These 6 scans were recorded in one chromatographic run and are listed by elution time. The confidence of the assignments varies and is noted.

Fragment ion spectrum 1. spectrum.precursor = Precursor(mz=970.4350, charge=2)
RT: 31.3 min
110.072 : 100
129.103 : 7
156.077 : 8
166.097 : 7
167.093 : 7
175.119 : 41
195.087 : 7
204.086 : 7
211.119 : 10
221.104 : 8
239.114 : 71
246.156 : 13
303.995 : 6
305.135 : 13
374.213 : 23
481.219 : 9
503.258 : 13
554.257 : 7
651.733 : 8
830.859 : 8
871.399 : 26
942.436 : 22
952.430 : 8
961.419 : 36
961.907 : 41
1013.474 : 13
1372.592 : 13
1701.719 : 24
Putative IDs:
1. HTQNSSSGQAASSH(cam)EQAR (likely)
Annotated peaks:
110.072 : 100 (Imm-H)
129.103 : 7 (?)
156.077 : 8 (?)
166.097 : 7 (?)
167.093 : 7 (?)
175.119 : 41 (y1)
195.087 : 7 (?)
204.086 : 7 (?)
211.119 : 10 (a2)
221.104 : 8 (b2-H2O)
239.114 : 71 (b2)
246.156 : 13 (y2)
303.995 : 6 (?)
305.135 : 13 (?)
374.213 : 23 (y3)
481.219 : 9 (b4)
503.258 : 13 (y4)
554.257 : 7 (?)
651.733 : 8 (?)
830.859 : 8 (?)
871.399 : 26 (y7)
942.436 : 22 (y8)
952.430 : 8 (?)
961.419 : 36 (precursor-H2O²⁺)
961.907 : 41 (precursor-NH3²⁺)
1013.474 : 13 (y9)
1372.592 : 13 (?)
1701.719 : 24 (?)

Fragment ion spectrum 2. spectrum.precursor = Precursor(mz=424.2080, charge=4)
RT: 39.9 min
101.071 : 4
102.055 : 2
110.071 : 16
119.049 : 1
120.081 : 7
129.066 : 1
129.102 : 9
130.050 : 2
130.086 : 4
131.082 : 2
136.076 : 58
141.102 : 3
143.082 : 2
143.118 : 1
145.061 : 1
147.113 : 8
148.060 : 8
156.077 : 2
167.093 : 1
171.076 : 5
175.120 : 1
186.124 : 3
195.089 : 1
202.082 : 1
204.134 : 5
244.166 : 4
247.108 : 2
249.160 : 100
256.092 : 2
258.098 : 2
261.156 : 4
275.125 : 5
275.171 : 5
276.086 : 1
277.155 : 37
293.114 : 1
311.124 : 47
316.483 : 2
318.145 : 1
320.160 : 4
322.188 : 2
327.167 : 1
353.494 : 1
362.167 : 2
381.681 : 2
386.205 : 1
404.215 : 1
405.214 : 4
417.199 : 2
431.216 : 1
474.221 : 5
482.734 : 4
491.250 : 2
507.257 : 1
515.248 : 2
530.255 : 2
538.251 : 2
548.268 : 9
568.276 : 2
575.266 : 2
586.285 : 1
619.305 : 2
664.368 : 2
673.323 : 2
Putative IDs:
1. HHGVHHGANQAGSEAGK (probable)
Annotated peaks:
101.071 : 4 (Imm-Q)
102.055 : 2 (Imm-E)
110.071 : 16 (Imm-H)
119.049 : 1 (?)
120.081 : 7 (?)
129.066 : 1 (?)
129.102 : 9 (y1-H2O)
130.050 : 2 (?)
130.086 : 4 (y1-NH3)
131.082 : 2 (?)
136.076 : 58 (?)
141.102 : 3 (?)
143.082 : 2 (?)
143.118 : 1 (?)
145.061 : 1 (?)
147.113 : 8 (y1)
148.060 : 8 (?)
156.077 : 2 (?)
167.093 : 1 (?)
171.076 : 5 (?)
175.120 : 1 (?)
186.124 : 3 (y2-H2O)
195.089 : 1 (?)
202.082 : 1 (?)
204.134 : 5 (y2)
244.166 : 4 (?)
247.108 : 2 (?)
249.160 : 100 (?)
256.092 : 2 (?)
258.098 : 2 (?)
261.156 : 4 (?)
275.125 : 5 (b2)
275.171 : 5 (y3)
276.086 : 1 (?)
277.155 : 37 (?)
293.114 : 1 (?)
311.124 : 47 (?)
316.483 : 2 (b9³⁺)
318.145 : 1 (?)
320.160 : 4 (?)
322.188 : 2 (?)
327.167 : 1 (?)
353.494 : 1 (?)
362.167 : 2 (?)
381.681 : 2 (b7²⁺)
386.205 : 1 (y4-H2O)
404.215 : 1 (y4)
405.214 : 4 (?)
417.199 : 2 (b8²⁺)
431.216 : 1 (b4)
474.221 : 5 (b9²⁺)
482.734 : 4 (?)
491.250 : 2 (y5)
507.257 : 1 (?)
515.248 : 2 (?)
530.255 : 2 (y6-H2O)
538.251 : 2 (b10²⁺)
548.268 : 9 (y6)
568.276 : 2 (b5)
575.266 : 2 (?)
586.285 : 1 (?)
619.305 : 2 (y7)
664.368 : 2 (?)
673.323 : 2 (?)

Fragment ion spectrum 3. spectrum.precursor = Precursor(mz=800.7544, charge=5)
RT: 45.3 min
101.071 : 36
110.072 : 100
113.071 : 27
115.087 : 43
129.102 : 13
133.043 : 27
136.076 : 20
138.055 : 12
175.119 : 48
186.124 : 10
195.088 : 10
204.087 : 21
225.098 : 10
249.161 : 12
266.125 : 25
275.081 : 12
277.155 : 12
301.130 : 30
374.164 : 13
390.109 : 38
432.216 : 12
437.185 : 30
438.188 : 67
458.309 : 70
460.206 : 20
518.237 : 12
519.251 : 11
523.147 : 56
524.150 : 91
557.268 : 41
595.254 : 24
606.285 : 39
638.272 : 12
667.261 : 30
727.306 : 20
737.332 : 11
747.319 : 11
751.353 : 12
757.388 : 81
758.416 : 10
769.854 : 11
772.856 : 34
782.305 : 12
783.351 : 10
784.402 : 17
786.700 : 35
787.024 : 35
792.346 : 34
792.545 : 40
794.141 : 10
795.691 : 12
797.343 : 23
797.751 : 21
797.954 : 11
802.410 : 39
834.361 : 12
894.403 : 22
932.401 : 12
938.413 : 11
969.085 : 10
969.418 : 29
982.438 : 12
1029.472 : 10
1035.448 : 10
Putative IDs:
1. AGHGHSAESSRQSGTHHAENSSGGQAASSHEQ(deam)ARSSAGER isolated at M+1 (likely)
2. AGHGHSAESSRQSGTHHAEN(deam)SSGGQAASSHEQARSSAGER isolated at M+1 (unlikely)
Annotated peaks under the best match:
101.071 : 36 (a2)
110.072 : 100 (Imm-H)
113.071 : 27 (?)
115.087 : 43 (?)
129.102 : 13 (?)
133.043 : 27 (?)
136.076 : 20 (?)
138.055 : 12 (?)
175.119 : 48 (y1)
186.124 : 10 (?)
195.088 : 10 (?)
204.087 : 21 (?)
225.098 : 10 (?)
249.161 : 12 (?)
266.125 : 25 (b3)
275.081 : 12 (?)
277.155 : 12 (?)
301.130 : 30 (?)
374.164 : 13 (b8²⁺)
390.109 : 38 (?)
432.216 : 12 (y4)
437.185 : 30 (?)
438.188 : 67 (?)
458.309 : 70 (?)
460.206 : 20 (b5)
518.237 : 12 (?)
519.251 : 11 (y5)
523.147 : 56 (?)
524.150 : 91 (?)
557.268 : 41 (?)
595.254 : 24 (?)
606.285 : 39 (y6)
638.272 : 12 (b13-NH3²⁺)
667.261 : 30 (?)
727.306 : 20 (?)
737.332 : 11 (y14²⁺)
747.319 : 11 (b8)
751.353 : 12 (?)
757.388 : 81 (?)
758.416 : 10 (?)
769.854 : 11 (?)
772.856 : 34 (y15²⁺)
782.305 : 12 (?)
783.351 : 10 (?)
784.402 : 17 (?)
786.700 : 35 (?)
787.024 : 35 (?)
792.346 : 34 (?)
792.545 : 40 (?)
794.141 : 10 (?)
795.691 : 12 (?)
797.343 : 23 (?)
797.751 : 21 (?)
797.954 : 11 (?)
802.410 : 39 (?)
834.361 : 12 (b9)
894.403 : 22 (?)
932.401 : 12 (?)
938.413 : 11 (?)
969.085 : 10 (?)
969.418 : 29 (?)
982.438 : 12 (?)
1029.472 : 10 (?)
1035.448 : 10 (?)

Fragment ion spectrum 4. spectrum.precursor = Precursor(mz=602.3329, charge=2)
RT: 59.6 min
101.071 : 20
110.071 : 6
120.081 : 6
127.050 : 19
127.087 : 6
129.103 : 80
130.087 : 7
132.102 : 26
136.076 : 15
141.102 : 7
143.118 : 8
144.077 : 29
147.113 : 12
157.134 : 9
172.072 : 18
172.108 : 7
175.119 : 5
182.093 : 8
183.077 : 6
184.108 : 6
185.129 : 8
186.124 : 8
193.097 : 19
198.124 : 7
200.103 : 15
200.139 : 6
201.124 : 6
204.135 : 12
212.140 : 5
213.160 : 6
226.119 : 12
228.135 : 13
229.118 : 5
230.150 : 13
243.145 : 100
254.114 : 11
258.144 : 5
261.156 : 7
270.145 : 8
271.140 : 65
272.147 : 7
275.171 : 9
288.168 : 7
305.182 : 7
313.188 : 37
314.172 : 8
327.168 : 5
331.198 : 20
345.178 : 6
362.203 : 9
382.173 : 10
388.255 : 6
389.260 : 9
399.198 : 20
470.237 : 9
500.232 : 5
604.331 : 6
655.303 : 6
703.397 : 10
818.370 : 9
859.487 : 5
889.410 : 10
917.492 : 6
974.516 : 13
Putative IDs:
1. TKDGVVE(cam)ITGK (unlikely)
Annotated peaks:
101.071 : 20 (?)
110.071 : 6 (?)
120.081 : 6 (?)
127.050 : 19 (?)
127.087 : 6 (?)
129.103 : 80 (y1-H2O)
130.087 : 7 (y1-NH3)
132.102 : 26 (?)
136.076 : 15 (?)
141.102 : 7 (?)
143.118 : 8 (?)
144.077 : 29 (?)
147.113 : 12 (y1)
157.134 : 9 (?)
172.072 : 18 (?)
172.108 : 7 (?)
175.119 : 5 (?)
182.093 : 8 (?)
183.077 : 6 (?)
184.108 : 6 (?)
185.129 : 8 (?)
186.124 : 8 (y2-H2O)
193.097 : 19 (?)
198.124 : 7 (?)
200.103 : 15 (?)
200.139 : 6 (?)
201.124 : 6 (?)
204.135 : 12 (y2)
212.140 : 5 (b2-H2O)
213.160 : 6 (?)
226.119 : 12 (?)
228.135 : 13 (?)
229.118 : 5 (?)
230.150 : 13 (b2)
243.145 : 100 (?)
254.114 : 11 (?)
258.144 : 5 (?)
261.156 : 7 (?)
270.145 : 8 (?)
271.140 : 65 (?)
272.147 : 7 (?)
275.171 : 9 (?)
288.168 : 7 (?)
305.182 : 7 (y3)
313.188 : 37 (?)
314.172 : 8 (?)
327.168 : 5 (b3-H2O)
331.198 : 20 (?)
345.178 : 6 (b3)
362.203 : 9 (?)
382.173 : 10 (?)
388.255 : 6 (?)
389.260 : 9 (?)
399.198 : 20 (?)
470.237 : 9 (?)
500.232 : 5 (?)
604.331 : 6 (y5)
655.303 : 6 (?)
703.397 : 10 (y6)
818.370 : 9 (?)
859.487 : 5 (y8)
889.410 : 10 (?)
917.492 : 6 (?)
974.516 : 13 (y9)

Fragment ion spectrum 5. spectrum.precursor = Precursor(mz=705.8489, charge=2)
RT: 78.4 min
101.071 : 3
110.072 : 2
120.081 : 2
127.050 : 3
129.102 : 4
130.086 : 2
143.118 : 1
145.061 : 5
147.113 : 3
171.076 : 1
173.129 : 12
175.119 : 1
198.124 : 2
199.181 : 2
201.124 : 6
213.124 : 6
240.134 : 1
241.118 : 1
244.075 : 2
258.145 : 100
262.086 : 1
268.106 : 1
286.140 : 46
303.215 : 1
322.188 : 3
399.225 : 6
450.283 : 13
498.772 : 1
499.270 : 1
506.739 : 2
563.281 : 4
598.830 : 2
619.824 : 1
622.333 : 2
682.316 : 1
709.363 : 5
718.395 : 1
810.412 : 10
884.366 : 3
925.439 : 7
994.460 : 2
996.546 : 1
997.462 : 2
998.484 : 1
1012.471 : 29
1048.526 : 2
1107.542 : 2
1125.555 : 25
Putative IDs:
1. (cam)-DIISDTSGDFRK (likely)
2. D(cam)IISDTSGDFRK (unlikely)
Annotated peaks under the best match:
101.071 : 3 (?)
110.072 : 2 (?)
120.081 : 2 (Imm-F)
127.050 : 3 (?)
129.102 : 4 (y1-H2O)
130.086 : 2 (y1-NH3)
143.118 : 1 (?)
145.061 : 5 (a1)
147.113 : 3 (y1)
171.076 : 1 (?)
173.129 : 12 (int. IS-CO)
175.119 : 1 (?)
198.124 : 2 (?)
199.181 : 2 (?)
201.124 : 6 (int. IS)
213.124 : 6 (?)
240.134 : 1 (?)
241.118 : 1 (?)
244.075 : 2 (?)
258.145 : 100 (a2)
262.086 : 1 (?)
268.106 : 1 (?)
286.140 : 46 (b2)
303.215 : 1 (y2)
322.188 : 3 (?)
399.225 : 6 (b3)
450.283 : 13 (y3)
498.772 : 1 (?)
499.270 : 1 (?)
506.739 : 2 (y9²⁺)
563.281 : 4 (y10²⁺)
598.830 : 2 (?)
619.824 : 1 (y11²⁺)
622.333 : 2 (y5)
682.316 : 1 (?)
709.363 : 5 (y6)
718.395 : 1 (?)
810.412 : 10 (y7)
884.366 : 3 (?)
925.439 : 7 (y8)
994.460 : 2 (y9-H2O)
996.546 : 1 (?)
997.462 : 2 (?)
998.484 : 1 (?)
1012.471 : 29 (y9)
1048.526 : 2 (?)
1107.542 : 2 (y10-H2O)
1125.555 : 25 (y10)

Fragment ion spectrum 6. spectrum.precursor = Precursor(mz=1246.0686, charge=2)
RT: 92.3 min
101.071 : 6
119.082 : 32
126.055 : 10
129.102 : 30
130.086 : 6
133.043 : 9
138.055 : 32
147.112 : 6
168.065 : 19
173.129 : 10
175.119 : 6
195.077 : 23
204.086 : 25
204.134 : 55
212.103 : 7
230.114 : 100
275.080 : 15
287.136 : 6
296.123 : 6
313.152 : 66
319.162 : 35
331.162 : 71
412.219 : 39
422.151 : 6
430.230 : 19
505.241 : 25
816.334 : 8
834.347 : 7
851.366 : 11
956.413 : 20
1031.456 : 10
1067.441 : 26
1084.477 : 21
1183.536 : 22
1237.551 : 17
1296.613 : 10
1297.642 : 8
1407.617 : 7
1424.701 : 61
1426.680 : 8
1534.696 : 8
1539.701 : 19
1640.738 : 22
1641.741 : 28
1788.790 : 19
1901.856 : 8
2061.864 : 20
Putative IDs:
1. TQTVC(cam)NFTDGALVQH(cam)QEWDGK (possible)
2. TQTVC(cam)NFTDGALVQHQE(cam)WDGK (unlikely)
Annotated peaks under the best match:
101.071 : 6 (Imm-Q)
119.082 : 32 (?)
126.055 : 10 (?)
129.102 : 30 (y1-H2O)
130.086 : 6 (y1-NH3)
133.043 : 9 (Imm-C(cam))
138.055 : 32 (?)
147.112 : 6 (y1)
168.065 : 19 (?)
173.129 : 10 (?)
175.119 : 6 (?)
195.077 : 23 (?)
204.086 : 25 (?)
204.134 : 55 (y2)
212.103 : 7 (b2-H2O)
230.114 : 100 (b2)
275.080 : 15 (int. C(cam)N)
287.136 : 6 (?)
296.123 : 6 (?)
313.152 : 66 (b3-H2O)
319.162 : 35 (y3)
331.162 : 71 (b3)
412.219 : 39 (b4-H2O)
422.151 : 6 (int. C(cam)NF)
430.230 : 19 (b4)
505.241 : 25 (y4)
816.334 : 8 (?)
834.347 : 7 (b7-NH3)
851.366 : 11 (b7)
956.413 : 20 (y7)
1031.456 : 10 (y17²⁺)
1067.441 : 26 (b9)
1084.477 : 21 (y8)
1183.536 : 22 (y9)
1237.551 : 17 (precursor-NH3²⁺)
1296.613 : 10 (y10)
1297.642 : 8 (?)
1407.617 : 7 (?)
1424.701 : 61 (y12)
1426.680 : 8 (?)
1534.696 : 8 (?)
1539.701 : 19 (y13)
1640.738 : 22 (y14)
1641.741 : 28 (y14 13C)
1788.790 : 19 (?)
1901.856 : 8 (y16)
2061.864 : 20 (?)

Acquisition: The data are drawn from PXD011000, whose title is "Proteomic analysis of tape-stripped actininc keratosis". Derived from Homo sapiens. The proteins underwent trypsin digestion. Precursors were fragmented using HCD; instrument: Q Exactive.